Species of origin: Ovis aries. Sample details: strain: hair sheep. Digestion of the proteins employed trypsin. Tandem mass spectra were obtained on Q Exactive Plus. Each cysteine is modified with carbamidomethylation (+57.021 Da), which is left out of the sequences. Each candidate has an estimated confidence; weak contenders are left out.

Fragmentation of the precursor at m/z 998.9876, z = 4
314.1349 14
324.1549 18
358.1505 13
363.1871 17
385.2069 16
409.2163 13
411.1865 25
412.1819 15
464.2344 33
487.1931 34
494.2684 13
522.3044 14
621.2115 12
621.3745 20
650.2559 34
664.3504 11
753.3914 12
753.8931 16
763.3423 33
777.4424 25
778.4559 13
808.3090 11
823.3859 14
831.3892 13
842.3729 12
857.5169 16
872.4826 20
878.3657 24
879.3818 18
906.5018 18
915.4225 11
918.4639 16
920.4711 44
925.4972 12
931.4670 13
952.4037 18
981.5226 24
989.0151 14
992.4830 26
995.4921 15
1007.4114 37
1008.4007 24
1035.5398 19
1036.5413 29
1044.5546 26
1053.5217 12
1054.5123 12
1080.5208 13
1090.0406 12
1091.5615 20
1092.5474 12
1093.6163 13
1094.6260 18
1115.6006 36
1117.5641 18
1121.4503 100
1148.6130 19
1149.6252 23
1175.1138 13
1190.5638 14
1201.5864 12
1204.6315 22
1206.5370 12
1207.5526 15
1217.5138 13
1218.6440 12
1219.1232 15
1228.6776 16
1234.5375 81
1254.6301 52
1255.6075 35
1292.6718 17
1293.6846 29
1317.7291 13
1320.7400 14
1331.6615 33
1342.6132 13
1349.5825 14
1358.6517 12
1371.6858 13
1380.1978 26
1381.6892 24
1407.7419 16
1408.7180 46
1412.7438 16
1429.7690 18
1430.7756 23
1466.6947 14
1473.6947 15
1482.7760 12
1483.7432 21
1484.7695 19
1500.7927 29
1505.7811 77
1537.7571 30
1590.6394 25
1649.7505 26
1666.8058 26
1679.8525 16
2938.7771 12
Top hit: GYHEYIDENLPPESPYLYGLHPNAEIGFLTVTSEK, 99%
Mods: none
Formula: C184H266N42O58
Mass error: +1.4 ppm
Cleavages seen: 16 of 34
Residues whose order the peaks leave open: G1-H3, P12-S14, P15-H21, N23-I26, G27-L29, T30-V31, S33-K35
Interpreted peaks:
- internal-PES, 314.1349
- internal-PPE, 324.1549
- b3, 358.1505
- y3, 363.1871
- internal-PPES, 411.1865
- internal-PNAE, 412.1819
- y4, 464.2344
- b4, 487.1931
- b5, 650.2559
- y6, 664.3504
- y14^2, 753.3914
- y14^2+i, 753.8931
- b6, 763.3423
- b7, 878.3657
- y25^3, 920.4711
- y9, 981.5226
- b8, 1007.4114
- y19-17^2, 1036.5413
- b9, 1121.4503
- y21^2, 1175.1138
- a10, 1206.5370
- b10-17, 1217.5138
- b10, 1234.5375
- y24^2, 1331.6615
- y25-17^2, 1371.6858
- y25^2, 1380.1978
- y13, 1408.7180
- y27-18^2, 1484.7695
- y14, 1505.7811